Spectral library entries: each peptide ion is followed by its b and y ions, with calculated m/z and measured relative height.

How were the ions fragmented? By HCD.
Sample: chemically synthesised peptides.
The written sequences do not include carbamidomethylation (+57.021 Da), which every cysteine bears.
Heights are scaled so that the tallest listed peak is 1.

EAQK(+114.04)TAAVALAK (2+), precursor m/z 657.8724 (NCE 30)
744.461/1.00 y8
643.414/0.51 y7
218.150/0.42 y2
402.271/0.41 y4
986.599/0.35 y9
572.377/0.29 y6
147.113/0.24 y1
331.234/0.23 y3
557.833/0.23 y10^2+
493.803/0.18 y9^2+
501.340/0.17 y5
593.351/0.12 y11^2+
329.146/0.08 b3
571.283/0.07 b4
201.087/0.04 b2
457.241/0.04 b8^2+
984.511/0.04 b9
1114.658/0.04 y10
672.331/0.03 b5
913.474/0.03 b8
372.188/0.02 b6^2+
743.368/0.02 b6
814.405/0.02 b7

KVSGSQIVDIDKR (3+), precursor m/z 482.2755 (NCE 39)
303.214/1.00 y2
646.352/0.52 y5
745.420/0.38 y6
175.119/0.31 y1
587.315/0.30 b6
531.325/0.24 y4
418.241/0.13 y3
858.504/0.11 y7
459.256/0.08 b5
700.399/0.08 b7
323.680/0.04 y5^2+
228.171/0.03 b2
372.224/0.03 b4
373.214/0.03 y6^2+
266.166/0.02 y4^2+
315.203/0.02 b3
514.293/0.02 b10^2+
609.328/0.01 y11^2+

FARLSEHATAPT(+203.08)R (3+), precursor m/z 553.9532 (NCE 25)
456.738/1.00 b8^2+
421.219/0.98 b7^2+
748.384/0.84 y5
576.299/0.67 y3
507.262/0.43 b9^2+
819.421/0.41 y6
542.780/0.38 b10^2+
647.336/0.29 y4
704.373/0.28 b6
841.432/0.12 b7
478.743/0.09 y7^2+
1084.553/0.05 b10
288.653/0.04 y3^2+
175.119/0.02 y1
479.246/0.02 y2
721.373/0.02 y11^2+

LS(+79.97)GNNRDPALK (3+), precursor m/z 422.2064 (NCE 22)
428.287/1.00 y4
576.264/0.99 y10^2+
492.765/0.44 y9^2+
419.166/0.26 b7^2+
147.113/0.17 y1
260.197/0.07 y2
281.090/0.07 b2
503.211/0.04 b9^2+
1005.415/0.04 b9
464.254/0.03 y8^2+
407.233/0.02 y7^2+
331.234/0.01 y3
543.314/0.01 y5
559.753/0.01 b10^2+

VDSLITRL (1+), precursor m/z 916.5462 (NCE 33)
702.451/1.00 y6
302.135/0.09 b3
415.219/0.08 b4
785.452/0.08 b7
528.303/0.03 b5
288.203/0.02 y2
389.251/0.02 y3
502.335/0.02 y4
629.350/0.02 b6
215.103/0.01 b2
615.419/0.01 y5
817.478/0.01 y7

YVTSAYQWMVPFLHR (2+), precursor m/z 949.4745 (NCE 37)
669.383/1.00 y5
1085.571/0.66 y8
175.119/0.60 y1
899.492/0.49 y7
1213.630/0.36 y9
768.452/0.34 y6
263.139/0.30 b2
1376.693/0.24 y10
312.178/0.12 y2
364.187/0.11 b3
425.262/0.05 y3
1447.730/0.05 y11
522.256/0.04 b5
572.330/0.03 y4
813.378/0.03 b7
1635.810/0.03 y13

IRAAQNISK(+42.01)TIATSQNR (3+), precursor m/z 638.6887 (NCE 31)
676.337/1.00 y6
605.300/0.50 y5
890.469/0.35 y8
654.368/0.32 b6
789.421/0.31 y7
767.452/0.27 b7
854.484/0.20 b8
504.252/0.17 y4
540.325/0.14 b5
1125.637/0.13 b10
1147.607/0.12 y10
563.322/0.10 b10^2+
655.383/0.10 b12^2+
1024.590/0.10 b9
1060.575/0.07 y9
327.688/0.06 b6^2+
417.220/0.05 y3
289.162/0.03 y2
384.230/0.03 b7^2+
412.267/0.03 b4
427.746/0.03 b8^2+
512.799/0.03 b9^2+
175.119/0.02 y1
270.192/0.01 b2
341.230/0.01 b3
530.791/0.01 y9^2+

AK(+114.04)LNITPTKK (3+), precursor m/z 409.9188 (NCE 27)
473.308/1.00 y4
654.393/0.41 b5
541.309/0.30 b4
574.356/0.22 y5
237.158/0.14 y4^2+
275.208/0.10 y2
378.224/0.09 b6^2+
376.255/0.08 y3
427.266/0.06 b3
147.113/0.04 y1
287.682/0.04 y5^2+
687.440/0.04 y6
801.483/0.04 y7
314.182/0.03 b2
457.787/0.03 y8^2+
327.700/0.02 b5^2+
755.441/0.02 b6
914.567/0.02 y8

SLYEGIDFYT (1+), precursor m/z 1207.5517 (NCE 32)
364.187/1.00 b3
550.251/0.99 b5
201.123/0.87 b2
493.229/0.55 b4
663.335/0.25 b6
778.362/0.25 b7
430.197/0.17 y3
925.430/0.07 b8
715.330/0.03 y6

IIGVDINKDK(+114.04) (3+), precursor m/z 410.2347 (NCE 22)
846.432/1.00 y6
501.764/0.81 y8^2+
618.321/0.80 y4
473.254/0.69 y7^2+
227.175/0.62 b2
558.306/0.60 y9^2+
731.405/0.33 y5
423.719/0.23 y6^2+
504.278/0.18 y3
376.183/0.14 y2
498.292/0.13 b5
261.156/0.11 y1
1002.521/0.10 y8
284.197/0.08 b3
945.500/0.07 y7
366.206/0.05 y5^2+